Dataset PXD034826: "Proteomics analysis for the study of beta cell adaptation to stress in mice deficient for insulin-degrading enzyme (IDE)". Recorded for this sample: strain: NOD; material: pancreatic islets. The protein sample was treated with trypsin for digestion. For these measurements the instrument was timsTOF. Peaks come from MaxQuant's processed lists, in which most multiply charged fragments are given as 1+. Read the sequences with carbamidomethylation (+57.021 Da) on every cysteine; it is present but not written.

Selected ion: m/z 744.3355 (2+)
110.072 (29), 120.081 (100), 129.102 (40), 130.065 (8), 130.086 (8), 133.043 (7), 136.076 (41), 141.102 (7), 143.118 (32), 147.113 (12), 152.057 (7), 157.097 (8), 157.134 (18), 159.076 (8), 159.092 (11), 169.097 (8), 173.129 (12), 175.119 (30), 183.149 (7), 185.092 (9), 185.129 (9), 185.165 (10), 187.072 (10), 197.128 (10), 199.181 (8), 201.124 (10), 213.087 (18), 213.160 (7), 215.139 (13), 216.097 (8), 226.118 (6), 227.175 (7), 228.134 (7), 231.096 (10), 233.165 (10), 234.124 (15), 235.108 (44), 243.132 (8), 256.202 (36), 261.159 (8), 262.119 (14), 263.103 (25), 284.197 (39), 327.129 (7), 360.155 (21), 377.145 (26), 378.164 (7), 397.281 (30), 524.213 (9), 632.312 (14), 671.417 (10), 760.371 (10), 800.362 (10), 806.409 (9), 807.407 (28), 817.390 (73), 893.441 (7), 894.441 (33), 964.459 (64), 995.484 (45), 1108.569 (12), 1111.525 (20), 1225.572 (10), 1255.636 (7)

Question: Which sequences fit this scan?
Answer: DFNFFGQNQNTR [confident]

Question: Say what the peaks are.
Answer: 120.08 (immonium F) | 175.12 (y1) | 235.11 (a2) | 263.10 (b2) | 377.15 (b3) | 524.21 (b4) | 632.31 (y5) | 760.37 (y6) | 800.36 (y7-NH3) | 817.39 (y7) | 964.46 (y8) | 1111.53 (y9) | 1225.57 (y10)

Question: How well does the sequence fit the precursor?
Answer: Error -1.7 ppm vs. calculated m/z 744.3367.